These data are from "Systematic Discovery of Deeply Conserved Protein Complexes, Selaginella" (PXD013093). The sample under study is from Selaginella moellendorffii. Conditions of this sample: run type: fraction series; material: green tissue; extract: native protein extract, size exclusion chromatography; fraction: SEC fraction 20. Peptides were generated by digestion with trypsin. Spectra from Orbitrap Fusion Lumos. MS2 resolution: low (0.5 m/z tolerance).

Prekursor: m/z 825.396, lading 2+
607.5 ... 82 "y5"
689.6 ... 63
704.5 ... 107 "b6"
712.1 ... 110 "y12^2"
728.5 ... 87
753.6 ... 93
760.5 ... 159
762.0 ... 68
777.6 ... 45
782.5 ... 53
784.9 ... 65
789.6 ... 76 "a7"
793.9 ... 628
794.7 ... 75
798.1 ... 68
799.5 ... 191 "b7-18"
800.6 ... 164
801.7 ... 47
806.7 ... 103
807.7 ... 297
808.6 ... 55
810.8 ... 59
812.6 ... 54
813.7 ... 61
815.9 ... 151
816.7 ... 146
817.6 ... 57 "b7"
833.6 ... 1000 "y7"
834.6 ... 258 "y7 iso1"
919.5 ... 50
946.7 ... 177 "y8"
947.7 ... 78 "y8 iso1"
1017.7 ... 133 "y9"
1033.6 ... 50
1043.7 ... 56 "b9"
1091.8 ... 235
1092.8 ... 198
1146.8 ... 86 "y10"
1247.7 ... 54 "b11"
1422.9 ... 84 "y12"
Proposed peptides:
1. VQEM(+15.99)EALPEGFVER: 0.99
Mods: oxidation on M4 | Molecular formula: C71H112N18O25S | Backbone bonds with an ion: 7 of 13 | From protein: UDP-glycosyltransferases domain-containing protein (SELMODRAFT_15325, D8SFH0) | Protein positions: 68-81 | Species: Selaginella moellendorffii | Precursor neutral mass: 1648.777 Da | Residues whose order the peaks leave open: V1-Q2, E3-M4, P8-E9, G10-F11, V12-R14